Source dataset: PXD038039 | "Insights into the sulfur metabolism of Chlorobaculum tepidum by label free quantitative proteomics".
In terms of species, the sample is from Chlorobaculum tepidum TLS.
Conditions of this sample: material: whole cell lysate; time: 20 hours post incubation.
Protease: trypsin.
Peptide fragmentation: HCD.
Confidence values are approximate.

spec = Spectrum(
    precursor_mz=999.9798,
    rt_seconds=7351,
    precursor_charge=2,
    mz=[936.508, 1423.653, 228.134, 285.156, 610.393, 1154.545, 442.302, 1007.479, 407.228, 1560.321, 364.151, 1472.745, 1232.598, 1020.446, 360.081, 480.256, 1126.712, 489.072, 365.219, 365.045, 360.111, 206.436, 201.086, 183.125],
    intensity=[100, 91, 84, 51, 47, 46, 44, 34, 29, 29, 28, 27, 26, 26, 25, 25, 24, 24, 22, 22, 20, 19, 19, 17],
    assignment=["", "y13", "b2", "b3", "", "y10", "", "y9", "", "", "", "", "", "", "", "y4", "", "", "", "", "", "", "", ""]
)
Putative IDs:
- NLGYKPGDFPVSEDFSAR (90%)
PTMs: none
Formula: C90H131N23O29
Calculated mass: 1997.9483 Da
Error: -1.6 ppm
From protein: DegT/DnrJ/EryC1/StrS family protein (CT1477, Q8KCE5)
Protein's organism: Chlorobaculum tepidum
Cleavage: one end was not made by the enzyme